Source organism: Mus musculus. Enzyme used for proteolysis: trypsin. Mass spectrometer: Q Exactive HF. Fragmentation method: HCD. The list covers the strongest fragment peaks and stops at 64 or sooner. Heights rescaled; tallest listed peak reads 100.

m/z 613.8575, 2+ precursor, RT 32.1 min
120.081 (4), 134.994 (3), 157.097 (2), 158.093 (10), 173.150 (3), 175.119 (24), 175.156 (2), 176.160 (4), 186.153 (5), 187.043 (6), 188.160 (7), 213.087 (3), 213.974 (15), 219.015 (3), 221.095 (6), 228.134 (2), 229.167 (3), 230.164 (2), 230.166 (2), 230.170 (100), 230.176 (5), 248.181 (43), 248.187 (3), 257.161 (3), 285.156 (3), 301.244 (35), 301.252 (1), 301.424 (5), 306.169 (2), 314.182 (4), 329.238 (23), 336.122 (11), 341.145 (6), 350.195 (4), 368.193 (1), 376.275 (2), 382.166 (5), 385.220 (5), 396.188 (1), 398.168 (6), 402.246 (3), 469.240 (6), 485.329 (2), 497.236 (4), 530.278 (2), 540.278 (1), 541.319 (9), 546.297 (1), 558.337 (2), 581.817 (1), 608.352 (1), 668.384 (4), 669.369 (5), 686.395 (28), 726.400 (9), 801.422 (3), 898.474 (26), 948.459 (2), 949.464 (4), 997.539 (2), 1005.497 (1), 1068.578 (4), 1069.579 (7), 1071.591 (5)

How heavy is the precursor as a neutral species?
By the relation M = (m/z − 1.00728) × 2, M is 1225.700 Da.

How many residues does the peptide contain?
10 residues in total.

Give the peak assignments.
175.119 [y1 +R], 402.246 [y4 +AGV], 558.337 [y6 +GV], 686.395 [y7 +Q], 801.422 [y8 +D], 898.474 [y9 +P], 329.238 [b1 +(+229.16)-V], 541.319 [b3 +PD], 726.400 [b5 +QG], 158.093 [y1-17], 257.161 [y2-17], 314.182 [y3-17], 385.220 [y4-17], 301.244 [a1], 228.134 [int(GVA)], 285.156 [int(QGV)], 341.145 [int(PDQ)], 398.168 [int(PDQG)], 497.236 [int(PDQGV)], 230.170 [cleaved tag]

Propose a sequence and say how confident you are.
(+229.16)-VPDQGVAGVR
ID confidence: 0.99
Other candidates: none

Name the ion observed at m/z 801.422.
At m/z 801.422 the ion is y8, which denotes the last 8 residues (DQGVAGVR), charge 1+.